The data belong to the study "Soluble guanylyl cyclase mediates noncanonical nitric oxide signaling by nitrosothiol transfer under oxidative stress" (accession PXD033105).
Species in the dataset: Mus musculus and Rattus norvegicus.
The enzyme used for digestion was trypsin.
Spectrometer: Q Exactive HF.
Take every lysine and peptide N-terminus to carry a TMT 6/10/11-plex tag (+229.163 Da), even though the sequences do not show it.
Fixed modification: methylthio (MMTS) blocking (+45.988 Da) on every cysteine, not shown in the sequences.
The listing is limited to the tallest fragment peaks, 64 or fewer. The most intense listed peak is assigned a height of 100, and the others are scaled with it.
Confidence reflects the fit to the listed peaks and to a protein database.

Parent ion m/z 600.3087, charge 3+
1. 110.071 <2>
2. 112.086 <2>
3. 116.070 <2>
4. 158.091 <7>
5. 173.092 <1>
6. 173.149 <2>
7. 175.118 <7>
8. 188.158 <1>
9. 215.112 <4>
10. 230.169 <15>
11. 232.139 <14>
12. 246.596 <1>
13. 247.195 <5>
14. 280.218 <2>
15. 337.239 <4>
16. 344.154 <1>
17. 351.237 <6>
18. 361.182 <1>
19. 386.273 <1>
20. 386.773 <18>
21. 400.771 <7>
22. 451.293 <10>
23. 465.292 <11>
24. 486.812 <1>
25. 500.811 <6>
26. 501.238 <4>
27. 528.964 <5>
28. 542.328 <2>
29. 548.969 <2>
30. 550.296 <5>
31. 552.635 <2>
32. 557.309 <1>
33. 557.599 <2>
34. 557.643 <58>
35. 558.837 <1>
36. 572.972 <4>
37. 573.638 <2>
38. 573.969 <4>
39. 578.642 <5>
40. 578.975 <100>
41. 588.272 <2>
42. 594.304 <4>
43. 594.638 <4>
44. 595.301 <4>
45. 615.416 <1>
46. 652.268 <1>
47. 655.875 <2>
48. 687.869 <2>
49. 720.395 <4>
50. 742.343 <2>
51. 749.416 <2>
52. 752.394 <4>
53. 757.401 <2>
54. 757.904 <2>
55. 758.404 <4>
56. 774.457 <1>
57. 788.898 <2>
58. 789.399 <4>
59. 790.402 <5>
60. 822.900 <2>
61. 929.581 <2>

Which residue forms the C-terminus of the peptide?
R (arginine).

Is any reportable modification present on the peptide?
Yes, it has oxidation on M6 and oxidation on M9.

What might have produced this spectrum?
* KNVEAM(ox)SGM(ox)EGR (prob. 99%)

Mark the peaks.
{"578.98": "prec-CH4SO+++", "230.17": "whole tag", "232.14": "y2", "465.29": "b4++", "158.09": "y1-NH3", "400.77": "b3++", "175.12": "y1", "351.24": "b2++", "500.81": "b5++", "594.64": "prec-NH3+++", "215.11": "y2-NH3", "501.24": "y5-CH4SO", "594.30": "prec-H2O+++", "929.58": "b4", "112.09": "immonium R-NH3", "588.27": "y6-CH4SO", "344.15": "y3-NH3", "652.27": "y6", "361.18": "y3"}